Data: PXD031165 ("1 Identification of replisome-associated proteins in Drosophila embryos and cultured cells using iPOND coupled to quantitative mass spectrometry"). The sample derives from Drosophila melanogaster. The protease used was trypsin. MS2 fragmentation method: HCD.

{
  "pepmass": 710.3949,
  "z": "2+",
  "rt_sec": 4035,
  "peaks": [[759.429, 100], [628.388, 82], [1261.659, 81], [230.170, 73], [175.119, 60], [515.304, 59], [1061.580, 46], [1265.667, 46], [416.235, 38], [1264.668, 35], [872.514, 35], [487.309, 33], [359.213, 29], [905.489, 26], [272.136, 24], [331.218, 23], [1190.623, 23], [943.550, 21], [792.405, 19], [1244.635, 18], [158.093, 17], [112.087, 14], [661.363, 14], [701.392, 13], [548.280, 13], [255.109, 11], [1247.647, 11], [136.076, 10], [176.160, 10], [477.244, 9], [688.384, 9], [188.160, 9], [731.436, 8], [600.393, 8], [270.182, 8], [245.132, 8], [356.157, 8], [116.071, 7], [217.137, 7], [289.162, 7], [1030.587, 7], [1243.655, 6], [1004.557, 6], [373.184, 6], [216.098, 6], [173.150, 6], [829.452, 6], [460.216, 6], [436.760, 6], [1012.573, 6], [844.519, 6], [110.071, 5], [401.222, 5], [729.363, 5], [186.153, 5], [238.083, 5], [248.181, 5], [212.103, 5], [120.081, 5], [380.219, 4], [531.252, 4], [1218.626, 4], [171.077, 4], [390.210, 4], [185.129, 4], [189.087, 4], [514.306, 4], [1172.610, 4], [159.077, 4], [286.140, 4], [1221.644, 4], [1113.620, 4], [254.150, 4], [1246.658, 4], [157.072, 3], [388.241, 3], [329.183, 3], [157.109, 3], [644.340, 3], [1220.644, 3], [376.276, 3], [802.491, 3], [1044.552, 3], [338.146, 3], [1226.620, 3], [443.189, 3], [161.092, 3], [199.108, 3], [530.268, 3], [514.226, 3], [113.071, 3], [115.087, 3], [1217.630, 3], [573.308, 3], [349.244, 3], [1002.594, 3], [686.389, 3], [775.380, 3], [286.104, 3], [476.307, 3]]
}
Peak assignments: y1 +R (175.119), y2 +N (289.162), y3 +T (390.210), y4 +S (477.244), y5 +A (548.280), y6 +L (661.363), y7 +M (792.405), y8 +L (905.489), y9 +V (1004.557), y10 +G (1061.580), b1 +(+229.16)-E (359.213), b2 +G (416.235), b3 +V (515.304), b4 +L (628.388), b5 +M (759.429), b6 +L (872.514), b7 +A (943.550), b8 +S (1030.587), y1-H2O (157.109), y1-NH3 (158.093), y2-NH3 (272.136), y3-NH3 (373.184), y4-NH3 (460.216), y5-H2O (530.268), y5-NH3 (531.252), y6-NH3 (644.340), y7-NH3 (775.380), y10-NH3 (1044.552), b8-H2O (1012.573), b9-H2O (1113.620), a1 (331.218), a2 (388.241), a3 (487.309), a4 (600.393), a5 (731.436), a6 (844.519), a8 (1002.594), parent-H2O++ (701.392), int AS (159.077), int ST-CO (161.092), int ST-H2O (171.077), int LA (185.129), int ST (189.087), int TN (216.098), int LM-CO (217.137), int LM (245.132), int GVL (270.182), int GVLM (401.222), R-NH3 immonium (112.087), intact tag (230.170)
Possible sequences:
1) (+229.16)-EGVLMLASTNR [99%]
Molecular formula: C57[13C]4H107N16[15N]O19S; Mass error: -0.1 ppm; Intensity explained: 68%; Bonds covered: 10 of 10; Protein: EG:100G10.7 protein (Spg7, O76867); Position in protein: 481-491; Organism: Drosophila melanogaster; Measured neutral mass: 1418.775 Da; Stretches of unproven order: none